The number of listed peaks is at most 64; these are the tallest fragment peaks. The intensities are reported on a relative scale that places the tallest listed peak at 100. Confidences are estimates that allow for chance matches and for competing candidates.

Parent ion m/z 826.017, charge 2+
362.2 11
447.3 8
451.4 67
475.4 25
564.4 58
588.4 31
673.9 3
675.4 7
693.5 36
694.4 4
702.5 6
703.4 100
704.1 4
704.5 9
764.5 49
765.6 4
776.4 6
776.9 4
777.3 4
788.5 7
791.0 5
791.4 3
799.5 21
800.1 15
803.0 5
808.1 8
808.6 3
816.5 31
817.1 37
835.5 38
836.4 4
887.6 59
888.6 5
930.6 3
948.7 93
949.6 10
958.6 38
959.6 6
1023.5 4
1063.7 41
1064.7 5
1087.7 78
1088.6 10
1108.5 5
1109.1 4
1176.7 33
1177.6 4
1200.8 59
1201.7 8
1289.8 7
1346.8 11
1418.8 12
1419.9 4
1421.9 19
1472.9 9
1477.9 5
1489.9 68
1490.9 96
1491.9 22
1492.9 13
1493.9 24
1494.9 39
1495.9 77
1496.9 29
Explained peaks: 451.4 y1 +K(tmtpro), 564.4 y2 +L, 693.5 y3 +E, 764.5 y4 +A, 835.5 y5 +A, 948.7 y6 +L, 1063.7 y7 +D, 1176.7 y8 +L, 1289.8 y9 +L, 362.2 b1 +(tmtpro)-G, 475.4 b2 +L, 588.4 b3 +L, 703.4 b4 +D, 816.5 b5 +L, 887.6 b6 +A, 958.6 b7 +A, 1087.7 b8 +E, 1200.8 b9 +L, 799.5 b5-NH3, 447.3 a2, 788.5 a5, 817.1 precursor-H2O(2+), 694.4 y3 isotope, 765.6 y4 isotope, 836.4 y5 isotope, 888.6 b6 isotope, 949.6 y6 isotope, 959.6 b7 isotope, 1064.7 y7 isotope, 1088.6 b8 isotope, 1177.6 y8 isotope, 1201.7 b9 isotope
Rank 1: (tmtpro)-GLLDLAAELK(tmtpro)
Assignment confidence: secure, 99%
Could also be: none found
Formula: C63[13C]14H133N13[15N]4O21
Theoretical neutral mass: 1650.0213 Da
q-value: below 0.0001
Source protein: Ornithine carbamoyltransferase (KY5_6118, A0A291QHZ9)
Position in protein: 23-32
Order not shown by the fragments: none

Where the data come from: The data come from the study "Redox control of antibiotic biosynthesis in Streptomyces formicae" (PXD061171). Sample source (organism): Streptomyces formicae. Recorded for this sample: material: whole-cell biomass; medium: SFM agar; time: 5 days growth. The peptides come from proteins digested with trypsin. Acquired on Orbitrap Eclipse with CID. MS2 resolution: low (0.5 m/z tolerance).